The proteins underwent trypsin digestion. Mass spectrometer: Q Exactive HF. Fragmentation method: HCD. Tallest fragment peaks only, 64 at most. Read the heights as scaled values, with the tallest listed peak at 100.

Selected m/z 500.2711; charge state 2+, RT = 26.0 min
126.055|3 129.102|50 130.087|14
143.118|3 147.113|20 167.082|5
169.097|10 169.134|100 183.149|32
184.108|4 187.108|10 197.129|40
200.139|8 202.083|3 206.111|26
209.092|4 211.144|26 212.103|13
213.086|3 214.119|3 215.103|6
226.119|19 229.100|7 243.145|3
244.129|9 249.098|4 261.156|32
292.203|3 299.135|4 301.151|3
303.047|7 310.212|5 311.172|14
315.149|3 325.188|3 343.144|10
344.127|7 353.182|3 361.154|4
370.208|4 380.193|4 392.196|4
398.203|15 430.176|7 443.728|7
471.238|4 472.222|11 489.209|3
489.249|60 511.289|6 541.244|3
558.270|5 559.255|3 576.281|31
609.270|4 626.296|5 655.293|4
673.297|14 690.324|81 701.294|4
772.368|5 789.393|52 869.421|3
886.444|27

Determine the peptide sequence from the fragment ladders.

The precursor, m/z 500.2711 with charge state 2+, has neutral mass 998.528 Da.

y-ion ladder, read starting at the C-terminus, from H2O plus a proton (19.018):
y1 147.113: +128.095 = K
y2 261.156: +114.043 = N
y3 392.196: +131.040 = M
y4 489.249: +97.053 = P
y5 576.281: +87.032 = S
y6 690.324: +114.043 = N
y7 789.393: +99.069 = V
y8 886.444: +97.051 = P
How far from the last y ion to MH+? 113.09 = L/I

Stepping through the b ions from the N-terminus, beginning from a proton (1.007):
b2 211.144: +210.137 = a gap that could be L/I + P
b3 310.212: +99.068 = V
b5 511.289: +201.077 = a gap that could be N + S

The assignment is LPVNSPMNK, and calculation gives its mass as 998.522 Da. Caveat: nothing in these steps tells L from I.

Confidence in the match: 99%
Peaks accounted for:
129.102 → y(1)-H2O
130.087 → y(1)-NH3
147.113 → y(1)
169.134 → int(PV-CO)
183.149 → a(2)
197.129 → int(PV)
202.083 → int(NS)
211.144 → b(2)
214.119 → int(VN)
229.100 → int(PM)
243.145 → y(2)-H2O
244.129 → y(2)-NH3
261.156 → y(2)
292.203 → b(3)-H2O
299.135 → int(NSP)
301.151 → int(VNS)
310.212 → b(3)
311.172 → int(PVN)
343.144 → int(PMN)
392.196 → y(3)
398.203 → int(PVNS)
430.176 → int(NSPM)
443.728 → y(8)++
471.238 → y(4)-H2O
472.222 → y(4)-NH3
489.249 → y(4)
511.289 → b(5)
558.270 → y(5)-H2O
559.255 → y(5)-NH3
576.281 → y(5)
626.296 → int(PVNSPM)
673.297 → y(6)-NH3
690.324 → y(6)
772.368 → y(7)-NH3
789.393 → y(7)
869.421 → y(8)-NH3
886.444 → y(8)